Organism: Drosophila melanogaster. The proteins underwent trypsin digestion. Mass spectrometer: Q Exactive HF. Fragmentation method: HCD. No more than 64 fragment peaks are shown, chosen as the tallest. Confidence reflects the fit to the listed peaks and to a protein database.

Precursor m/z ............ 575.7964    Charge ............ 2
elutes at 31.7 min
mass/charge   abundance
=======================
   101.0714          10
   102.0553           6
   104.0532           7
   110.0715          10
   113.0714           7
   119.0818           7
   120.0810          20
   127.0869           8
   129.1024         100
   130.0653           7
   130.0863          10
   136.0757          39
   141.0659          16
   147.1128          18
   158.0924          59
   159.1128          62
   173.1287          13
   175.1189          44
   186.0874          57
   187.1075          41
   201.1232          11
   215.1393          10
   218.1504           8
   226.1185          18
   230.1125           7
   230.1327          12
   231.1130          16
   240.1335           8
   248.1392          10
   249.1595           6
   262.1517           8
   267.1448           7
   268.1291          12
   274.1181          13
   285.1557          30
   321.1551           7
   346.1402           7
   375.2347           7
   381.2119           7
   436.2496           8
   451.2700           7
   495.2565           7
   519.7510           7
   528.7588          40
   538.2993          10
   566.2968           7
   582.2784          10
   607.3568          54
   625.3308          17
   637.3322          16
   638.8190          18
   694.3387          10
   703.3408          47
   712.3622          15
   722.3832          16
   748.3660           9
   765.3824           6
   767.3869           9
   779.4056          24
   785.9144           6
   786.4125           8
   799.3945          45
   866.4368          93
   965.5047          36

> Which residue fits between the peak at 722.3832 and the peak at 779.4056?
The match is glycine (G): gap 57.0224, residue mass 57.0215.

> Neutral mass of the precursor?
With 1.00728 as the proton mass, (m/z − 1.00728) × 2 = 1149.578 Da.

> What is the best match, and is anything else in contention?
NAVSGN[Deamidated]GVLYR
Reliability: 0.99

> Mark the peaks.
{"136.0757": "Imm-Y", "158.0924": "a2", "175.1189": "y1", "186.0874": "b2", "267.1448": "b3-H2O", "268.1291": "b3-NH3", "285.1557": "b3", "321.1551": "y2-NH3", "451.2700": "y3", "607.3568": "y5", "722.3832": "y6", "779.4056": "y7", "866.4368": "y8", "965.5047": "y9"}

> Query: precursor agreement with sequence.
We calculate m/z 575.7962, so the error is +0.4 ppm.

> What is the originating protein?
ER membrane protein complex subunit 1 (EMC1, Q9VHY6), residues 517 to 527; the same sequence is also encoded elsewhere (other genes: 1).